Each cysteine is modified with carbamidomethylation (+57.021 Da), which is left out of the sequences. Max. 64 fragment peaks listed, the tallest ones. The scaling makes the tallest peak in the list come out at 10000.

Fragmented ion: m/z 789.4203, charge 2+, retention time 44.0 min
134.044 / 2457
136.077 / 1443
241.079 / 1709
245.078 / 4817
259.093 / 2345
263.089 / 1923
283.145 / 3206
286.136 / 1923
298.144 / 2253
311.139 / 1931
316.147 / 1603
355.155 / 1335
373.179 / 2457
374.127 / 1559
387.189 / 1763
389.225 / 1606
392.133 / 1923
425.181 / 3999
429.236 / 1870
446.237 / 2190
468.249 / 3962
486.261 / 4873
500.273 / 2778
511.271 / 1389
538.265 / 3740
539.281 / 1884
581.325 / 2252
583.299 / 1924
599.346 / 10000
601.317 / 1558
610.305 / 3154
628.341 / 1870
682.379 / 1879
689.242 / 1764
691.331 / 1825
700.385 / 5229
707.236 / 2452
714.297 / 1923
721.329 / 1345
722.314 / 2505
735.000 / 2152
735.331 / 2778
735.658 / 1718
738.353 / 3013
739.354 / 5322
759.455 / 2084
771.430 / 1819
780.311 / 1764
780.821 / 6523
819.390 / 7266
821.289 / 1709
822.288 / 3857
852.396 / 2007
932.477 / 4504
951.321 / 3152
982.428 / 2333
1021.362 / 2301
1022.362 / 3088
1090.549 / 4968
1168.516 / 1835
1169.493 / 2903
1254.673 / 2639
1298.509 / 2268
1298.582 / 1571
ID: FIQVSALGASASSPSR (confidence 90%)
Modified residues: none; Elemental formula: C68H112N20O23; Error: +3.2 ppm; Intensity explained: 15%; Bond coverage: 6 of 15; Order taken from the database: F1-Q3, S5-A6, G8-A9, S10-S12, S13-R16
Assigned peaks:
  819.390 y9
  1090.549 y12
  932.477 y10
  373.179 y8-NH3++
  446.237 y4
  628.341 b6-H2O
  691.331 y7
  389.225 b3

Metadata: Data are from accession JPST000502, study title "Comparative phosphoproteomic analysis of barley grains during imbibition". Experimental condition: organism: Hordeum vulgare; strain: Golden Promise; material: embryo; extract: phosphopeptide enrichment (HAMMOC, titania). Proteins were proteolysed with trypsin. For these measurements the instrument was TripleTOF 5600.